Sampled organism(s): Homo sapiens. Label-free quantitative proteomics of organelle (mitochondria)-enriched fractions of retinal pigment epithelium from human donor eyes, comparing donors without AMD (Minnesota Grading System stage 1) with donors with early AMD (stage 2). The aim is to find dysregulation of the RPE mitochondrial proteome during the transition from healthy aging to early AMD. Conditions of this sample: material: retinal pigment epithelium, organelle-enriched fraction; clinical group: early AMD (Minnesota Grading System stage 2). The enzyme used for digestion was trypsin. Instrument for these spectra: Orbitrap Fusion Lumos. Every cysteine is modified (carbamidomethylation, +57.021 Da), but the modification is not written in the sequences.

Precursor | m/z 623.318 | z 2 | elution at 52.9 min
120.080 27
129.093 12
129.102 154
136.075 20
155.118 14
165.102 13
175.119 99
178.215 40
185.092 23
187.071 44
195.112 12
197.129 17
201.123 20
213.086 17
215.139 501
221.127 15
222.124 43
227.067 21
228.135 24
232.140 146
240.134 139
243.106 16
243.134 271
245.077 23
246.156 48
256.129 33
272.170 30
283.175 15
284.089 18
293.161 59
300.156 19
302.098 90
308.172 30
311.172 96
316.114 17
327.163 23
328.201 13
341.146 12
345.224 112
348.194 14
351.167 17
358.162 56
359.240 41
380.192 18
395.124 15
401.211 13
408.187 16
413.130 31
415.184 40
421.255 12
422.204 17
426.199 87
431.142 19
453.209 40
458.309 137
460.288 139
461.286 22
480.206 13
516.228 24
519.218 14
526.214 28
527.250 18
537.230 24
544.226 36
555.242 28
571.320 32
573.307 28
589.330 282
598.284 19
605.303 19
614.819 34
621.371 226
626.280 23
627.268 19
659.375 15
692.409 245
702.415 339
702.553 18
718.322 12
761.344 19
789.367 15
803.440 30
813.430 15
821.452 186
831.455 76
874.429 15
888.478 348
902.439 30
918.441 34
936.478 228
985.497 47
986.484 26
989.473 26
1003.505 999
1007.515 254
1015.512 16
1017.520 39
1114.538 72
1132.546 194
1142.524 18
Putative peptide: LEDQKEENIK, probability 45%; or ELDQKEENIK, probability 20%; or another sequence or form, probability 35%
Ions assigned for the first candidate:
- y7, 888.478
- y8 +D, 1003.505
- y9 +E, 1132.546
- b2 +LE, 243.134
- b3 +D, 358.162
- y1-H2O, 129.102
- y8-H2O, 985.497
- y8-NH3, 986.484
- y9-H2O, 1114.538
- a2, 215.139